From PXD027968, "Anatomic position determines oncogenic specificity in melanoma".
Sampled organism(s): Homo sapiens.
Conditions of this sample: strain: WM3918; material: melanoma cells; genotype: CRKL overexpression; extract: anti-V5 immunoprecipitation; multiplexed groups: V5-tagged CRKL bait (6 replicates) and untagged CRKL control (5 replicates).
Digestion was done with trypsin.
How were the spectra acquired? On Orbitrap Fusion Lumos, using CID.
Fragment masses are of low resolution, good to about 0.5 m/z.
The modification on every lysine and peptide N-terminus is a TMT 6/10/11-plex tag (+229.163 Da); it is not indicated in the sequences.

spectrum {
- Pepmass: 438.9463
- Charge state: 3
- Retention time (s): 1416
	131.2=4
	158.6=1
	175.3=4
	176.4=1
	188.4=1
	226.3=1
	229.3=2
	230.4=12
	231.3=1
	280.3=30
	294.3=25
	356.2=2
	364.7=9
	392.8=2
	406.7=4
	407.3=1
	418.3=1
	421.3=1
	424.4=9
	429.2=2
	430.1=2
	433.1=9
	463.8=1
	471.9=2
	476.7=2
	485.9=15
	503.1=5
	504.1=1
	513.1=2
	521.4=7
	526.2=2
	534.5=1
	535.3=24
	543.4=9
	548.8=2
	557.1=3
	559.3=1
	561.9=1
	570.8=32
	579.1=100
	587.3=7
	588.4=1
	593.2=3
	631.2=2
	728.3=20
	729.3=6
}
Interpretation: KPQGTVAR (confidence 99%)
Modified residues: only the fixed ones | Precursor mass error: -1.1 ppm | Intensity explained: 44% | Cleavages seen: 5 of 7 | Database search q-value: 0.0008
Peak identities: 294.3 (b1++); 364.7 (y7++); 406.7 (b3++); 429.2 (y4-NH3); 433.1 (parent-H2O+++); 476.7 (b5-H2O++); 485.9 (b5++); 503.1 (y5); 504.1 (y5 13C); 526.2 (b6-H2O++); 535.3 (b6++); 570.8 (b7++); 587.3 (b1); 588.4 (b1 13C); 728.3 (y7); 729.3 (y7 13C)